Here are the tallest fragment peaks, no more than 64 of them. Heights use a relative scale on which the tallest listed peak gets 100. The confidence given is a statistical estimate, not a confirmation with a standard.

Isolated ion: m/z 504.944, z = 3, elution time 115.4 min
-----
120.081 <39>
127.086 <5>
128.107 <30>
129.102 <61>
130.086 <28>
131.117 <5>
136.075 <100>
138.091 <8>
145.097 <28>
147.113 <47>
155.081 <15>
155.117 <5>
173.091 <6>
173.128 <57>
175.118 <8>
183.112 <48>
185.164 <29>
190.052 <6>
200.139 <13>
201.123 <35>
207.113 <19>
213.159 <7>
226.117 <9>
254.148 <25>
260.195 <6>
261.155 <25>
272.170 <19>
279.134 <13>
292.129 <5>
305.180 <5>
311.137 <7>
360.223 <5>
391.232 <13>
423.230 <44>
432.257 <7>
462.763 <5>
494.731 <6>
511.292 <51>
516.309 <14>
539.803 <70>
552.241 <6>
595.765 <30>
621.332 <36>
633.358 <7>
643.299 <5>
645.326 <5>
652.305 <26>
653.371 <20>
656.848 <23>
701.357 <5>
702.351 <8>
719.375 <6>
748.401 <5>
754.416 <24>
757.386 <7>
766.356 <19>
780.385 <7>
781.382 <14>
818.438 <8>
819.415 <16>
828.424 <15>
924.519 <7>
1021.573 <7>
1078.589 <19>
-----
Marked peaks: internal GP-CO at 127.086, y1-H2O at 129.102, y1-NH3 at 130.086, imm Y at 136.075, internal TA-CO at 145.097, y1 at 147.113, internal GP at 155.081, internal TA at 173.091, a2 at 173.128, b2-H2O at 183.112, b2 at 201.123, b3-H2O at 254.148, y2 at 261.155, internal AYG at 292.129, y3 at 360.223, y9^2 at 462.763, y10^2 at 511.292, y5 at 516.309, y11^2 at 539.803, y12^2 at 621.332, y6 at 653.371, y13^2 at 656.848, y7 at 754.416, y9 at 924.519, y10 at 1021.573, y11 at 1078.589
Peptide: VTAYGPGLTHGVVNK
How sure: 0.99
Elemental formula: C68H109N19O20; Matched intensity: 61%; From protein: Filamin-A (FLNA, P21333); Location: 1868-1882; Protein's organism: Homo sapiens; Measured neutral mass: 1511.810 Da

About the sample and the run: The biological material was derived from Homo sapiens. Sample details: fraction: 07. The technique used to fragment the peptides was HCD.